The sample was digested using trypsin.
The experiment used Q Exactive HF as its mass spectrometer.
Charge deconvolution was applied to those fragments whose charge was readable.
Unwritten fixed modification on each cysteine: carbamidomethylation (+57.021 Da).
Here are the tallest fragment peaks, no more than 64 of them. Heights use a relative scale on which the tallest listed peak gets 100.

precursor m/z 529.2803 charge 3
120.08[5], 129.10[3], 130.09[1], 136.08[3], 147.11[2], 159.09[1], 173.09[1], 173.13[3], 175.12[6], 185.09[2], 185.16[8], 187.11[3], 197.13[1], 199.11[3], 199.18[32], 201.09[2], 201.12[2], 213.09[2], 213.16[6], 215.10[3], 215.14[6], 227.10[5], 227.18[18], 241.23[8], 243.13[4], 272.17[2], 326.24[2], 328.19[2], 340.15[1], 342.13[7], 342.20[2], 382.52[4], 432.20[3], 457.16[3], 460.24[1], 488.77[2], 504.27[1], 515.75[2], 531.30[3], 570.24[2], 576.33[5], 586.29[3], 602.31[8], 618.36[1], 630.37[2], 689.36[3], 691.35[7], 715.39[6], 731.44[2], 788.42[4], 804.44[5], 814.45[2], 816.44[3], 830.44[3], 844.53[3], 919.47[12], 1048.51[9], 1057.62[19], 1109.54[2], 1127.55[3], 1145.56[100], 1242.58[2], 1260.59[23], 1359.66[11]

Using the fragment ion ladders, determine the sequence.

The precursor appears at m/z 529.2803 with charge 3+; its neutral mass is 1584.819 Da.

y ions read from the C-terminal end; the starting point is water plus a proton (19.018):
y1 175.12: +156.10 = R
y ion 576.33: +401.21 = a gap, left open
y ion 691.35: +115.02 = D
y ion 804.44: +113.09 = L/I
y ion 919.47: +115.03 = D
y ion 1048.51: +129.04 = E
y ion 1145.56: +97.05 = P
y ion 1260.59: +115.03 = D
y ion 1359.66: +99.07 = V
Step from the final y ion to the whole peptide (MH+): 226.17 = maybe L/I + L/I

b series, read from the N-terminus, starting from a proton (1.007):
b2 227.18: +226.17 = maybe L/I + L/I
b3 326.24: +99.06 = V

What the steps support is [gap 226.17]VDPEDLD[gap 401.21]R; they leave the rest open. L is written for L/I.

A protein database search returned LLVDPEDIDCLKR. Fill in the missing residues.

226.17: LL, 226.168 by calculation
401.21: C[Carbamidomethyl]LK, 401.210 by calculation
Its calculated mass is 1584.818 Da, and the precursor gives 1584.819.

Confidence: 0.99
Peak assignments: y1 at 175.12; DP-CO internal at 185.09; LV-CO internal at 185.16; VD-CO internal at 187.11; PE-CO internal at 199.11; a2 at 199.18; DP internal at 213.09; LV internal at 213.16; VD internal at 215.10; PE internal at 227.10; b2 at 227.18; b3 at 326.24; LVD internal at 328.19; DPE internal at 342.13; DPED internal at 457.16; y8-H2O^2+ at 515.75; PEDID internal at 570.24; y4 at 576.33; y5 at 691.35; y6 at 804.44; y7 at 919.47; y8 at 1048.51; y9-H2O at 1127.55; y9 at 1145.56; y10-H2O at 1242.58; y10 at 1260.59; y11 at 1359.66